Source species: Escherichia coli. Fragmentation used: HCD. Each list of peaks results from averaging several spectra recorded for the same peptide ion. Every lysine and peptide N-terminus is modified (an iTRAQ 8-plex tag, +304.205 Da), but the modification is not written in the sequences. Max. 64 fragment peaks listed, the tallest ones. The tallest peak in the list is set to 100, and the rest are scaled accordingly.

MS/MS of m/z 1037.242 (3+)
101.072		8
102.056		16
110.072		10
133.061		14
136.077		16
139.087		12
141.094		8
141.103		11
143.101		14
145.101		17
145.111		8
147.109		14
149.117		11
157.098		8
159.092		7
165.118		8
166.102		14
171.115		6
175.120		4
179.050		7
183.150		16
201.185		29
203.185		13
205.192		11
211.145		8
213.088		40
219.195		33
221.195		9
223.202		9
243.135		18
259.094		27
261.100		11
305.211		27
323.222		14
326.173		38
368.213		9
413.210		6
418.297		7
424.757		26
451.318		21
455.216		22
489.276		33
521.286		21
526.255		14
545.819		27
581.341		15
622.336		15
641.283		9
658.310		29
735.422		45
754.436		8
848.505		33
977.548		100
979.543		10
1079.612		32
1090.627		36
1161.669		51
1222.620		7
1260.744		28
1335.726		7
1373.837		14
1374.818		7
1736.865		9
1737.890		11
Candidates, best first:
  TDTLLEIAVLPLDSYAKPDIEAN, confident
Modified residues: only the fixed ones
Elemental formula: C126[13C]14H229N31[15N]2O45
Bonds covered: 13 of 22
Residues whose order the peaks leave open: T1-D2, P11-Y15, P18-A22
Labelled peaks:
977.548 b6
1161.669 b8
735.422 b4
326.173 int(PLD)
1090.627 b7
848.505 b5
658.310 y6
1260.744 b9
545.819 y7++
305.211 cleaved tag
455.216 int(PDIE)
521.286 b2
102.056 Imm-E
136.077 Imm-Y
622.336 b3
581.341 y8++
133.061 y1
1373.837 b10
526.255 int(PDIEA)
1737.890 y13 M+1
1736.865 y13
641.283 y6-NH3
754.436 int(SYAK)
1374.818 b10 M+1
413.210 int(PLDS)